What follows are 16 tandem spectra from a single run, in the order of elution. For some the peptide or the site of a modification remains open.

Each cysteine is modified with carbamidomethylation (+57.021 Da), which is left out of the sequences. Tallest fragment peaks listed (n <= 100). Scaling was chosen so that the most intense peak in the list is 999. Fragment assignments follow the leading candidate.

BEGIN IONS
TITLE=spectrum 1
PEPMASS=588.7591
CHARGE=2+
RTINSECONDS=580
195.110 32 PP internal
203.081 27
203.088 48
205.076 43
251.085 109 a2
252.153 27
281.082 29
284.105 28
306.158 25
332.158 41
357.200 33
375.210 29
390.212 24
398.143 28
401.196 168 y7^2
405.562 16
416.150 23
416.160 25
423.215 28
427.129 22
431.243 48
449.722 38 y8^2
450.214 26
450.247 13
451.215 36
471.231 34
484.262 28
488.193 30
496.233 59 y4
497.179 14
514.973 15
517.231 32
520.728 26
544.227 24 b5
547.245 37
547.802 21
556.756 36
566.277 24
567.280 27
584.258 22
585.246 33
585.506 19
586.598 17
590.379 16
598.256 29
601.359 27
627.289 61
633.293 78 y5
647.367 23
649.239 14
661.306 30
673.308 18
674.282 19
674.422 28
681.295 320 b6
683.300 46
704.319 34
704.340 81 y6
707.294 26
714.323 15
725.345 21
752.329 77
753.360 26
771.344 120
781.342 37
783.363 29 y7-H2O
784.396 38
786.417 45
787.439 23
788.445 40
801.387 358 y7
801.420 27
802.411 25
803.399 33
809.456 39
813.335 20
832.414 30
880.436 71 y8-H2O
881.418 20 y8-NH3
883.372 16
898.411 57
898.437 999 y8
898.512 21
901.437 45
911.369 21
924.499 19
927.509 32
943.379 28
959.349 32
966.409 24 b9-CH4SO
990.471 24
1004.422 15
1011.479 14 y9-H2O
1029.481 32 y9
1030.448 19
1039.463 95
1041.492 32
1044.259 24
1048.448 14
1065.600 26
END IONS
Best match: M(ox)MPPAHYDAK 0.90; alternatively MM(ox)PPAHYDAK 0.05
Elemental formula: C51H77N13O15S2 | Theoretical neutral mass: 1175.5104 Da | Mass error: -5.7 ppm | Share of listed intensity explained: 49% | Bonds covered: 6 of 9 | Measured neutral mass: 1175.504 Da | Peptide ends: one end was not made by the enzyme

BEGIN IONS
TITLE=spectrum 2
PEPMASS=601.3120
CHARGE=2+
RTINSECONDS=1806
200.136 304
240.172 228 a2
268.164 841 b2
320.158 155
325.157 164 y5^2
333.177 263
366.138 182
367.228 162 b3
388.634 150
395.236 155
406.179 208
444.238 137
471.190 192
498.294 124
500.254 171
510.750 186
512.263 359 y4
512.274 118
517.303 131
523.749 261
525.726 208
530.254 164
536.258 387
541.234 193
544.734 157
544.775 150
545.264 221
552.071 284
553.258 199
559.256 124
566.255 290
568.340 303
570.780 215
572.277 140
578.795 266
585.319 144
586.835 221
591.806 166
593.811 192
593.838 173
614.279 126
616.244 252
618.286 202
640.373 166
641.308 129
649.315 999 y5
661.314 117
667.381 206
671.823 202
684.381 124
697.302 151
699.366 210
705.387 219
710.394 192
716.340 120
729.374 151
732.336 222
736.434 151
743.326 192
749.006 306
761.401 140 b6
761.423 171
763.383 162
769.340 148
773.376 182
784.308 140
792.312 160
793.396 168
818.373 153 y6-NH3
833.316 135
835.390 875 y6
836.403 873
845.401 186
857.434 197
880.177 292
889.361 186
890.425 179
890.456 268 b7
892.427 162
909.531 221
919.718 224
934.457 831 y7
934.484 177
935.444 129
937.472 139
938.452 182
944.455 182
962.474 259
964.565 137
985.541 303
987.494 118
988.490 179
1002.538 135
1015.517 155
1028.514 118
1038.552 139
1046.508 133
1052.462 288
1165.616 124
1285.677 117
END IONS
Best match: (+26)-IQVWHAEHR 0.55; alternatively something unlisted 0.45
Measured neutral mass: 1200.609 Da

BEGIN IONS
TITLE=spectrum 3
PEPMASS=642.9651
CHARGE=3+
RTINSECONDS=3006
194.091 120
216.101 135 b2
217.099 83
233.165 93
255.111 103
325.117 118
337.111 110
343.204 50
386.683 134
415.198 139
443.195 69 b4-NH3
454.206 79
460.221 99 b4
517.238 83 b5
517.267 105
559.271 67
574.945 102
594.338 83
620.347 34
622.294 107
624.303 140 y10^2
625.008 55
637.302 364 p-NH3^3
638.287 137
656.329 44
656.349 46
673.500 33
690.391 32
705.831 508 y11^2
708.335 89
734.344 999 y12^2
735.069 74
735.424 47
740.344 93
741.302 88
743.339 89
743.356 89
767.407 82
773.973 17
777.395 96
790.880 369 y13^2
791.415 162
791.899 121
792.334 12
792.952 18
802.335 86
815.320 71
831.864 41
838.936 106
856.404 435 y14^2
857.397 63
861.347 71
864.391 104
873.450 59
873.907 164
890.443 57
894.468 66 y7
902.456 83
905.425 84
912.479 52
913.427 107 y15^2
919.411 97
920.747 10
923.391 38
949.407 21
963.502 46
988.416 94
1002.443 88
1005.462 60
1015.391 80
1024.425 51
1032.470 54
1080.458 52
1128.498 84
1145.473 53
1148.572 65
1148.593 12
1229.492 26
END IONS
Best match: TNMLGYTDHQFTELTR 0.90
Elemental formula: C83H127N23O28S | Theoretical neutral mass: 1925.8942 Da | Mass error: -10.7 ppm | Share of listed intensity explained: 41% | Bonds covered: 7 of 15 | Measured neutral mass: 1925.873 Da | Peptide ends: one end was not made by the enzyme

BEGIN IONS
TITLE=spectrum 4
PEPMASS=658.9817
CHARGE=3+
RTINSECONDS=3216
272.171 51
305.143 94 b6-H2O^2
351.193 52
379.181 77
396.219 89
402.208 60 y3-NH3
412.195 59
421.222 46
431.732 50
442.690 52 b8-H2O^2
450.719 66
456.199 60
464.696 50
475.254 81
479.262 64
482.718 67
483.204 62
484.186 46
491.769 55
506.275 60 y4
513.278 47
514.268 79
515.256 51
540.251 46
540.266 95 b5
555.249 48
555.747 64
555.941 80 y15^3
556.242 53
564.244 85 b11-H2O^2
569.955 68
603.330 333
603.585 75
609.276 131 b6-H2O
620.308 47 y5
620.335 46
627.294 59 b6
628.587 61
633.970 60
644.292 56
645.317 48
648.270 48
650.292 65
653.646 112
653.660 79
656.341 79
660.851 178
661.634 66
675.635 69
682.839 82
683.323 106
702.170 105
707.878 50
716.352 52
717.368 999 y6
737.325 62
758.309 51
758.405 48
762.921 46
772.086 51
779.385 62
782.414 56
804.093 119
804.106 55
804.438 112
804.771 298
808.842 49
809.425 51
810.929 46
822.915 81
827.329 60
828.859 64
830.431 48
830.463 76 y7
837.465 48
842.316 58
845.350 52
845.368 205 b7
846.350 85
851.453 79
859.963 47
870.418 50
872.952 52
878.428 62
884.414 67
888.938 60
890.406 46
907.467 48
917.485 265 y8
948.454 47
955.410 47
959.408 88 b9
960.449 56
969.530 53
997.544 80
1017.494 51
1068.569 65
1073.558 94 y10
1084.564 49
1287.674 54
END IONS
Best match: HTAMVSW(diox)GGVSIPNSPFR 0.90
Elemental formula: C87H131N25O26S | Theoretical neutral mass: 1973.9418 Da | Mass error: -9.4 ppm | Share of listed intensity explained: 30% | Bonds covered: 11 of 17 | Measured neutral mass: 1973.923 Da

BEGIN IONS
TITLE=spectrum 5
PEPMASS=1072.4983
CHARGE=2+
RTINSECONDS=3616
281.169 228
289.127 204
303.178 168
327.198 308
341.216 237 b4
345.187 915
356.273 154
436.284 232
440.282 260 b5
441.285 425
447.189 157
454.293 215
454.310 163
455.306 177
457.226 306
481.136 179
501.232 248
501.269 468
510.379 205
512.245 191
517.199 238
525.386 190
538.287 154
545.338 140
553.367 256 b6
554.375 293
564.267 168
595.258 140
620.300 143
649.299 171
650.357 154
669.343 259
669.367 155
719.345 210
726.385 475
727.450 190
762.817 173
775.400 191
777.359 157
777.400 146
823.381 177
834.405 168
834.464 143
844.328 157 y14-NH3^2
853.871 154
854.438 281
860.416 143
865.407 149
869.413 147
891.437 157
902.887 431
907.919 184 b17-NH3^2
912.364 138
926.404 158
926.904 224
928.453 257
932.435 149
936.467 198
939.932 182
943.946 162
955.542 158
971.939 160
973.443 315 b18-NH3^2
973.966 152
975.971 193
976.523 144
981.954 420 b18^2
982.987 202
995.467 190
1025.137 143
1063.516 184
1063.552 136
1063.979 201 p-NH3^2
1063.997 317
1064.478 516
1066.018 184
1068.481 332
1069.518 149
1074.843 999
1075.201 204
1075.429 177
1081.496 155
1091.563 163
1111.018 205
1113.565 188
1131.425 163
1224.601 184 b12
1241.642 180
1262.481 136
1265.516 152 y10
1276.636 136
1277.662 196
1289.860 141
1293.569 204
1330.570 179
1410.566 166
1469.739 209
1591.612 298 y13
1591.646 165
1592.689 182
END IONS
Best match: LGGIVLPNDGQCHLENNMY 0.50; alternatively something unlisted 0.50
Measured neutral mass: 2142.982 Da

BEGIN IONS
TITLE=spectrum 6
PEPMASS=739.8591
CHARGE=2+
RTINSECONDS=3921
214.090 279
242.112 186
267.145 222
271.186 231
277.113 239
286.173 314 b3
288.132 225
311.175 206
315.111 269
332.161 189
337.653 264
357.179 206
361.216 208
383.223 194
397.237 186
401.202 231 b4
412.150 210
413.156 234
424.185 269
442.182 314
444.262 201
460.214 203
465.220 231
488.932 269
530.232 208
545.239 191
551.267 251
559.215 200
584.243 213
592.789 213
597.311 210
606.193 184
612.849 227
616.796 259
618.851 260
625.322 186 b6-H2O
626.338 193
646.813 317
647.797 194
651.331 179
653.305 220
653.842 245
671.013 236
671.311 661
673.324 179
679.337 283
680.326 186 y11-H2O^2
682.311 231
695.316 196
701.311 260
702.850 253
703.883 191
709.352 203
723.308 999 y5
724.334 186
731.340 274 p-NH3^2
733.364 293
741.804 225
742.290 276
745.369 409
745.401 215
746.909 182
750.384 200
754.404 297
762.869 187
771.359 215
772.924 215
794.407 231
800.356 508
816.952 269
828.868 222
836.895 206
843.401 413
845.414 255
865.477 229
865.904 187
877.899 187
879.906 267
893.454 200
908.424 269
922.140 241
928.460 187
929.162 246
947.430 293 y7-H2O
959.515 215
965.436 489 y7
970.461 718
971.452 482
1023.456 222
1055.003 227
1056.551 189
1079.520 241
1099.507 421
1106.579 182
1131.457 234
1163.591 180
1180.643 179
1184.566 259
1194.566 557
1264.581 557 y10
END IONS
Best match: TIADLELHYQEF 0.85; alternatively something unlisted 0.15
Elemental formula: C68H99N15O22 | Theoretical neutral mass: 1477.7089 Da | Mass error: -3.6 ppm | Share of listed intensity explained: 13% | Bonds covered: 5 of 11 | Measured neutral mass: 1477.704 Da | Peptide ends: one end was not made by the enzyme

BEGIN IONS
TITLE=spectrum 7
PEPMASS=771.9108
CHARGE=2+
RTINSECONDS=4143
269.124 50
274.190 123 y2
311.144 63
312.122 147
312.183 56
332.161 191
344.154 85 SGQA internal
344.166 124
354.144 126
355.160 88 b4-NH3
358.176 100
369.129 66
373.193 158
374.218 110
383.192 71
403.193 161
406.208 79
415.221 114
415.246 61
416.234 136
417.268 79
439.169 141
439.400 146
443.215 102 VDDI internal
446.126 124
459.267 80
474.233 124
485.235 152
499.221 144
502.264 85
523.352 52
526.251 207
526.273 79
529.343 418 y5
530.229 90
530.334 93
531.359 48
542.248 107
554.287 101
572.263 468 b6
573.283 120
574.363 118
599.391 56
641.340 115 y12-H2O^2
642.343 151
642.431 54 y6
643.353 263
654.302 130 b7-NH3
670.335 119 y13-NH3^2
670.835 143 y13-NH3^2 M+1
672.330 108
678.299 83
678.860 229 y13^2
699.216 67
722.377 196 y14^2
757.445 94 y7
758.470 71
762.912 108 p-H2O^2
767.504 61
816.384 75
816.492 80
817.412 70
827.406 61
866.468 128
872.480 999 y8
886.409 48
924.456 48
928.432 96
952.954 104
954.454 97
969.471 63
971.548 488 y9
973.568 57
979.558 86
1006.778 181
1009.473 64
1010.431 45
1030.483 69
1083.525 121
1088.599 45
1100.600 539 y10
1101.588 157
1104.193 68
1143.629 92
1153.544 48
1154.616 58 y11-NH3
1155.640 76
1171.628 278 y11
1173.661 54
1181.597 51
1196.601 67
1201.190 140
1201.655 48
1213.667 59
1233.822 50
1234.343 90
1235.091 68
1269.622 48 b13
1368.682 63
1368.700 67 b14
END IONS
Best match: VSGQAEVDDILAAVR 0.99
Elemental formula: C65H111N19O24 | Theoretical neutral mass: 1541.8049 Da | Mass error: +1.4 ppm | Share of listed intensity explained: 40% | Bonds covered: 11 of 14 | Measured neutral mass: 1541.807 Da

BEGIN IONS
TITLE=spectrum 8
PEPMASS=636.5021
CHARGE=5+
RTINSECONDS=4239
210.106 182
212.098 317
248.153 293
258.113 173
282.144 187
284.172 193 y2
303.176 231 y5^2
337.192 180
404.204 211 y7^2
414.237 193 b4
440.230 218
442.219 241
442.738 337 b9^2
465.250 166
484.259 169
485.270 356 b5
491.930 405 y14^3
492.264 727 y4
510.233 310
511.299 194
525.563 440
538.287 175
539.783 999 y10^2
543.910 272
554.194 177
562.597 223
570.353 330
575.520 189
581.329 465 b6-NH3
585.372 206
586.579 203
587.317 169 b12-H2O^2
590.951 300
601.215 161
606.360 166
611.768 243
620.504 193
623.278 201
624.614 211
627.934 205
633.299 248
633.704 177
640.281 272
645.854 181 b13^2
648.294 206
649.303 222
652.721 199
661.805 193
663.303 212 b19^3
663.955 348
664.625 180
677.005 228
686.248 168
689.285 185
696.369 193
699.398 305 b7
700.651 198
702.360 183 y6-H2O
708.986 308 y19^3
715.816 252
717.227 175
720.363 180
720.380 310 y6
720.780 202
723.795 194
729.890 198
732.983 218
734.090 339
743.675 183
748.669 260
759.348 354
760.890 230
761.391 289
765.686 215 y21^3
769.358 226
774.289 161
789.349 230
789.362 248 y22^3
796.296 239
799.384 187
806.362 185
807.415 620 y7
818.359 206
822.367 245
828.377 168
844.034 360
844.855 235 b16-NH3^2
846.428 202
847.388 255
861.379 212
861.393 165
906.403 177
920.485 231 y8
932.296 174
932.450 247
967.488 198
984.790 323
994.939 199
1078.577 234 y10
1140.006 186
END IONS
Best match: KVADALTNAVAHVDDM(ox)PNALSALSDLHAHK + a calcium ion in place of two protons (+37.947 Da) (site open) 0.80; alternatively KVADALTNAVAHVDDMP(ox)NALSALSDLHAHK with a calcium ion in place of two protons (+37.947 Da); the site is not settled 0.05
Measured neutral mass: 3177.474 Da

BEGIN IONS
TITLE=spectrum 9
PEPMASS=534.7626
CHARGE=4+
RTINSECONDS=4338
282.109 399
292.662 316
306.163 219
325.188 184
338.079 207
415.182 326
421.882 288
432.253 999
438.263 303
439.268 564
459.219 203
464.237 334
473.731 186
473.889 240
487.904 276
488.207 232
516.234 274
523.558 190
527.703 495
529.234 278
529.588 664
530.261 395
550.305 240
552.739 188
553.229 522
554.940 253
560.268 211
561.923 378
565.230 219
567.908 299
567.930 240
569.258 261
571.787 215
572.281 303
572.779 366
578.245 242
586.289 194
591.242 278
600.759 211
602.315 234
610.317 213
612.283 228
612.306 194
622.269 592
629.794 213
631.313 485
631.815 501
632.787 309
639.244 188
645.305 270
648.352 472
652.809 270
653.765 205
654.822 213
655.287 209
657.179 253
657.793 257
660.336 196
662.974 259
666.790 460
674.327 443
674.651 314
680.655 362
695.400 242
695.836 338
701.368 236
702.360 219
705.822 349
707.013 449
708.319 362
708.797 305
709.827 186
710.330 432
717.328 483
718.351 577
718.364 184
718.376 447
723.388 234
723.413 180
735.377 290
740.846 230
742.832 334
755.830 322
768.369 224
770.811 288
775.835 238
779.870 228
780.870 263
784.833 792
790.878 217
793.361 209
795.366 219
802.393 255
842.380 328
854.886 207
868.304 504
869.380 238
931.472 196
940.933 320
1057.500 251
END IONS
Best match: unidentified
Measured neutral mass: 2135.021 Da

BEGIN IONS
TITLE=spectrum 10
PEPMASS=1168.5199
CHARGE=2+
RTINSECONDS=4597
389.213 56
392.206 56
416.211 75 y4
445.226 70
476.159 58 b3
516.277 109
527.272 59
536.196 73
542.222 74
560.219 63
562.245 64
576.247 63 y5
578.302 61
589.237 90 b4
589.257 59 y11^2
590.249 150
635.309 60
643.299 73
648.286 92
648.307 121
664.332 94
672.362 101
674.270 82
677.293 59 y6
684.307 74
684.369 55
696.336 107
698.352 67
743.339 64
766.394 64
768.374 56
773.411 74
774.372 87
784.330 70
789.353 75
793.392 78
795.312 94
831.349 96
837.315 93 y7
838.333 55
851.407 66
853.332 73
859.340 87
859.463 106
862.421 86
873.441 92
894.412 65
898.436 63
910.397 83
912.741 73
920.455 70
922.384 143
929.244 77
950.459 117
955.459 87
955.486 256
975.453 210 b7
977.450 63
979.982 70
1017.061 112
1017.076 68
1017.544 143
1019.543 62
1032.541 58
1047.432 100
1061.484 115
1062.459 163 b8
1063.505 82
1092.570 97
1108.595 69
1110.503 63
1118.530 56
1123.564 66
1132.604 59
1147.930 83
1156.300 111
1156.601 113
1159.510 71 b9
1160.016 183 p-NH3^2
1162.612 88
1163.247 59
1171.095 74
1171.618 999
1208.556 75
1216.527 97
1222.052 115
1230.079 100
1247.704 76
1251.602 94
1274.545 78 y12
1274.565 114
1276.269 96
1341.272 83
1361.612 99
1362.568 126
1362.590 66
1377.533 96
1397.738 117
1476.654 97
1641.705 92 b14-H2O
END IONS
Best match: CEWLCLLSPSGPVCTCPN(deam)GK 0.55; alternatively something unlisted 0.45
Measured neutral mass: 2335.025 Da

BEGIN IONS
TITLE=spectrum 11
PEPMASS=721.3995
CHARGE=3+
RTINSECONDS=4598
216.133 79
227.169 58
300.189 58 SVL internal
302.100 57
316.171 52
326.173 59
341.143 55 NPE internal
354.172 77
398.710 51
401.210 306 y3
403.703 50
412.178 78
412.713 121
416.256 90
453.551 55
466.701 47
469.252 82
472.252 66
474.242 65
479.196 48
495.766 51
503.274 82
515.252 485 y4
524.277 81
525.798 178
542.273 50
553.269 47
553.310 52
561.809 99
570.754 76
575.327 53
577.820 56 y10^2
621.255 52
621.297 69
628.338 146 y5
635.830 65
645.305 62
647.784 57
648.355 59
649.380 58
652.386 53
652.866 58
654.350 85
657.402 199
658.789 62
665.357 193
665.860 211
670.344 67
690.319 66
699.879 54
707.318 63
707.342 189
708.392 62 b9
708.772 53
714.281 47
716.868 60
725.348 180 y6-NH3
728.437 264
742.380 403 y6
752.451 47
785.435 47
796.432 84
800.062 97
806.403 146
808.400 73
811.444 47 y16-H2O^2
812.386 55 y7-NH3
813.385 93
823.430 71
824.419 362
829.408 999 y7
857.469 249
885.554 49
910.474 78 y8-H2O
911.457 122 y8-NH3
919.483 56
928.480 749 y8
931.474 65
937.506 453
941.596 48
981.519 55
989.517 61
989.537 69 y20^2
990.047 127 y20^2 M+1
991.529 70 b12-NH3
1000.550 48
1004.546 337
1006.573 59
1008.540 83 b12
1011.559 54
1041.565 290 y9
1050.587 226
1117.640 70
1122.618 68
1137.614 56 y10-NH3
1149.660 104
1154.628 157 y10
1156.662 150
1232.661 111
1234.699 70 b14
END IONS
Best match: AIPGLAGAGNSVLLVSNLNPER 0.90
Elemental formula: C94H160N28O30 | Theoretical neutral mass: 2161.1855 Da | Mass error: -4.1 ppm | Share of listed intensity explained: 39% | Bonds covered: 10 of 21 | Measured neutral mass: 2161.177 Da | Peptide ends: one end was not made by the enzyme

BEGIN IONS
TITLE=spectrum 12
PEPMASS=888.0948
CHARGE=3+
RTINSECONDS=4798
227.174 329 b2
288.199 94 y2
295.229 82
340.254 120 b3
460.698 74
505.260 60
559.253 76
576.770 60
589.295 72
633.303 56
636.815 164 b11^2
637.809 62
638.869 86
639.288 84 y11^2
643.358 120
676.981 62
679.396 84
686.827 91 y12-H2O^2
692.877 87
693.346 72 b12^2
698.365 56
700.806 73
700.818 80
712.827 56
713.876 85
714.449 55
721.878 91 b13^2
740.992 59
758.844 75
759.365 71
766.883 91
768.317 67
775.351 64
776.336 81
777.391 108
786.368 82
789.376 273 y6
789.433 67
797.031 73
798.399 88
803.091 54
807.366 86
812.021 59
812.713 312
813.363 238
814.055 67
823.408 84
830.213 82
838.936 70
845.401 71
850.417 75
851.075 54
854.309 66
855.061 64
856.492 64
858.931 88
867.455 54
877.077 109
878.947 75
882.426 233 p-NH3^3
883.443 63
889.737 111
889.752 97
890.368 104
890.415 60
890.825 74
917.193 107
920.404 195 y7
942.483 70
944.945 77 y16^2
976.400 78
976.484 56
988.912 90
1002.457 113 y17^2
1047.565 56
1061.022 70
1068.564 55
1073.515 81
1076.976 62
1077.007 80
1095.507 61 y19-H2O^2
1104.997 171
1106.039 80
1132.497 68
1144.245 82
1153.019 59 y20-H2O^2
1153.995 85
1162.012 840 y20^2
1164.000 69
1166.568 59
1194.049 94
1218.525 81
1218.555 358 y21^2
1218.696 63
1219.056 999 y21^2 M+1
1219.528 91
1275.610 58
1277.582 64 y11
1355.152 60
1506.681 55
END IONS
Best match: LLLN(deam)GFDDVHFLGSNVMEEQDLR 0.55; alternatively something unlisted 0.45
Measured neutral mass: 2661.263 Da

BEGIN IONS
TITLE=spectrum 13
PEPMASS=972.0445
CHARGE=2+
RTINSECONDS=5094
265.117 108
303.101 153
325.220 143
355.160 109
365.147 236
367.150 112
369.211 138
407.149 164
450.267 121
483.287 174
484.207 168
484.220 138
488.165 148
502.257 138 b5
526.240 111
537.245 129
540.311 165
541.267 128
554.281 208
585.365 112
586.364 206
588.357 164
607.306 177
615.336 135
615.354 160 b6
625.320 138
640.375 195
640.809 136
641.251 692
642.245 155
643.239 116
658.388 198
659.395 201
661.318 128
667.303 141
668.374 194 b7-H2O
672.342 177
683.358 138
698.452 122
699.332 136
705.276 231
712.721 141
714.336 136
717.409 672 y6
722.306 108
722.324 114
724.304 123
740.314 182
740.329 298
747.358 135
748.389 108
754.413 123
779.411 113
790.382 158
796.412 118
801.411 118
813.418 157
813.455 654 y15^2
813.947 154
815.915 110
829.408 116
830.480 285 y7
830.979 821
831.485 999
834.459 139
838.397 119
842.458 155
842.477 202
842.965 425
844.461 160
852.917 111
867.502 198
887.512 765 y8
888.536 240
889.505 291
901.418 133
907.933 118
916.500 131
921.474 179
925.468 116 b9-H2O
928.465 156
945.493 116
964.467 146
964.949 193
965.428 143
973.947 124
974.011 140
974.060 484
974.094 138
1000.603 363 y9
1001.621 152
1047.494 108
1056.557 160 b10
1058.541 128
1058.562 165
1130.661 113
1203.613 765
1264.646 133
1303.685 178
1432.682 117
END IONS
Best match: LFGPSLAQELGLGCVLIR 0.85; alternatively something unlisted 0.15
Elemental formula: C88H147N23O24S | Theoretical neutral mass: 1942.0710 Da | Mass error: +1.8 ppm | Share of listed intensity explained: 17% | Bonds covered: 7 of 17 | Measured neutral mass: 1942.074 Da | Peptide ends: one end was not made by the enzyme

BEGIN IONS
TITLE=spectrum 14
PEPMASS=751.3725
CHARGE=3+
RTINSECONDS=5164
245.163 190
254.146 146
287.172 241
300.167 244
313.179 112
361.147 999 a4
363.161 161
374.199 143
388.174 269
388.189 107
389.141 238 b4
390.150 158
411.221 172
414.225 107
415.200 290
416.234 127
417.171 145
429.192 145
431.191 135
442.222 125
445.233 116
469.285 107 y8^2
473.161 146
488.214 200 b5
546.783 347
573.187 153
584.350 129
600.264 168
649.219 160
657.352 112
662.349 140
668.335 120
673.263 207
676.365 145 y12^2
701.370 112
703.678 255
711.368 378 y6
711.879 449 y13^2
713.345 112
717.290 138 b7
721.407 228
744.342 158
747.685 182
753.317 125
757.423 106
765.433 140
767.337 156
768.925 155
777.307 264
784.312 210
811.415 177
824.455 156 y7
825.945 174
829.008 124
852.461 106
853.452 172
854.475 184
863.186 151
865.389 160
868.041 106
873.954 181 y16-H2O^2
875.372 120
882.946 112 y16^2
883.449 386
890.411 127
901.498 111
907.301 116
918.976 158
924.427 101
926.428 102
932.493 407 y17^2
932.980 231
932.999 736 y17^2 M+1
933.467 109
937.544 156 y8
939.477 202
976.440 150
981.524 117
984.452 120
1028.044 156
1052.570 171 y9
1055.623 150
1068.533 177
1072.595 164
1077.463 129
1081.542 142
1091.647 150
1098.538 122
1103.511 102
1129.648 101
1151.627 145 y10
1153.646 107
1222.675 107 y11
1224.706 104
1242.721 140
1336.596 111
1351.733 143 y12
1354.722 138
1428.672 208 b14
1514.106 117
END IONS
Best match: AD(-h2o)GYVDNLAEAVDLLLQHADK 0.85; alternatively something unlisted 0.15
Elemental formula: C99H154N26O34 | Theoretical neutral mass: 2251.1121 Da | Mass error: -7.3 ppm | Share of listed intensity explained: 29% | Bonds covered: 11 of 20 | Measured neutral mass: 2251.096 Da

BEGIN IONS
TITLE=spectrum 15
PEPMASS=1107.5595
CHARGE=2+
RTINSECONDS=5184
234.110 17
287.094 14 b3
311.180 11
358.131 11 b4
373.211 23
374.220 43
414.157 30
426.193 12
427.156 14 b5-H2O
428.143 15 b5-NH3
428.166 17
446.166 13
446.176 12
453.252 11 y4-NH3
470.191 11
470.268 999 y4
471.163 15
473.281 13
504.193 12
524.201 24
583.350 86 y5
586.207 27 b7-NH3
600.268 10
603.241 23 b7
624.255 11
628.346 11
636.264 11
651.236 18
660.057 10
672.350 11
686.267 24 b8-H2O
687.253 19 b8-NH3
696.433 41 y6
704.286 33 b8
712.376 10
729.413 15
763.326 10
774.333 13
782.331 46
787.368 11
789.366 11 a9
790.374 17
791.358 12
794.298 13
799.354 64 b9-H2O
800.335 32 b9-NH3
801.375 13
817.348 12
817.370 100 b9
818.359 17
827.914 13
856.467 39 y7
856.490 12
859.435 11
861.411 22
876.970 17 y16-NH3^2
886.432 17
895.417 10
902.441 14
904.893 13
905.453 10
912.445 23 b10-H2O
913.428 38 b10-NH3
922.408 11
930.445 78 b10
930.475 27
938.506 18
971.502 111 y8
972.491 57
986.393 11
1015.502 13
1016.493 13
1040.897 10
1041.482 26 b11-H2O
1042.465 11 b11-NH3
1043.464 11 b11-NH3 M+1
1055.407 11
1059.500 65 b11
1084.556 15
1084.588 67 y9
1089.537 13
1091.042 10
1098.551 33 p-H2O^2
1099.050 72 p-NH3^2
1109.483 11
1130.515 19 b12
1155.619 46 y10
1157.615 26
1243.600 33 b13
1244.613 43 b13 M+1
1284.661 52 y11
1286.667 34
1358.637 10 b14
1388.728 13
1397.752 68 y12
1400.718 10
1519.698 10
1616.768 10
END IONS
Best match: DGNASGTTLLEALDCILPPTR 0.99
Elemental formula: C93H156N26O34S | Theoretical neutral mass: 2213.0998 Da | Mass error: +2.1 ppm | Share of listed intensity explained: 71% | Bonds covered: 13 of 20 | Measured neutral mass: 2213.104 Da

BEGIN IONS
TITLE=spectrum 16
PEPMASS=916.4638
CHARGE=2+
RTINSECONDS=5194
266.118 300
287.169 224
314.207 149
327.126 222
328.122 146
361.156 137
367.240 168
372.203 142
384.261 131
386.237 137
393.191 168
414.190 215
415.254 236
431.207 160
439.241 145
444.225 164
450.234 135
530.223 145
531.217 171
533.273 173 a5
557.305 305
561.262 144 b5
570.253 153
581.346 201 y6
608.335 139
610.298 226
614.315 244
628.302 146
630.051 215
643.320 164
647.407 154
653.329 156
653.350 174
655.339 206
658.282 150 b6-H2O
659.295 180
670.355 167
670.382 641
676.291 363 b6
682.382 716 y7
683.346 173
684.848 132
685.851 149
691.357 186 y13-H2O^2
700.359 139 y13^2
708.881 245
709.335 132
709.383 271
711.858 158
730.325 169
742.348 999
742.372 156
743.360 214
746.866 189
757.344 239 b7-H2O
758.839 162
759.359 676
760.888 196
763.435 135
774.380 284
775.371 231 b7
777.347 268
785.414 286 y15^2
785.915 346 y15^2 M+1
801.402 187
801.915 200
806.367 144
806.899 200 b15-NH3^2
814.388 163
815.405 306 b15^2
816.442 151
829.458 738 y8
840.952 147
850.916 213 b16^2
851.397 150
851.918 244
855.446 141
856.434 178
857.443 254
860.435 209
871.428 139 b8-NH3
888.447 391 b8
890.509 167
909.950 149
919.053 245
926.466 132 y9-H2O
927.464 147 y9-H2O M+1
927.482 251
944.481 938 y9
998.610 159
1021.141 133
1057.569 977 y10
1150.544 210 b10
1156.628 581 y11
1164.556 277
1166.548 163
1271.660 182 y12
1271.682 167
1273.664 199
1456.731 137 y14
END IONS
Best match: FDLGQDVIDFTGHALAL 0.99
Elemental formula: C84H126N20O26 | Theoretical neutral mass: 1830.9152 Da | Mass error: -1.2 ppm | Share of listed intensity explained: 36% | Bonds covered: 12 of 16 | Measured neutral mass: 1830.913 Da | Peptide ends: one end was not made by the enzyme

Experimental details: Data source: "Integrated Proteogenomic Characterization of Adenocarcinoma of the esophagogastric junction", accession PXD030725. Organism of origin: Homo sapiens. The sample: material: esophagogastric junction tissue. Enzymatic digestion was performed using trypsin. MS used: autoflex.